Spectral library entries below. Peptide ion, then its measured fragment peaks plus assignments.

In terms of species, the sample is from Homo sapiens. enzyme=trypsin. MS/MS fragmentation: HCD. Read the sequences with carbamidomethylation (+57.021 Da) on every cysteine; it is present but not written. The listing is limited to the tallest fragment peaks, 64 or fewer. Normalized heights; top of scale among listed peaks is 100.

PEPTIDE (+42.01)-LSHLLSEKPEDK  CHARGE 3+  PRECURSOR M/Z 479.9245
110.072 28 imm. H
116.071 5
120.081 24
128.107 40 a1
129.094 4
129.103 100 y1-H2O
130.086 16 y1-NH3
147.113 25 y1
156.102 16 b1
171.150 30
175.119 7
179.093 6
185.166 5
197.104 5 int. SH-CO
199.109 5 int. PE-CO
199.145 7
199.181 8
223.156 12 int. HL-CO
225.098 52 int. SH
226.119 5
227.103 14 int. PE
240.134 19
244.622 5 y4++
245.114 11 y2-NH3
251.150 17 int. HL
262.141 62 y2
268.153 5
320.174 6 int. SHL-H2O
338.183 51 int. SHL
342.129 29 int. PED
352.198 7 a3
360.142 7
362.182 16 b3-H2O
369.800 6
373.173 5 y3-H2O
380.193 59 b3
387.813 16
405.825 5
423.836 4
443.800 22
451.267 7 int. SHLL
454.972 4
460.815 12
461.813 48
464.968 7
465.279 5
470.225 19 y4-H2O
488.236 80 y4
493.278 61 b4
507.059 4
528.327 5
529.329 7
571.351 6
598.314 4
606.362 18 b5
616.334 8 y5
644.352 4
675.384 14 b6-H2O
741.377 5
757.399 6
758.404 36
832.404 21 y7
945.493 17 y8
1058.576 7 y9
Assignment confidence: secure, 99%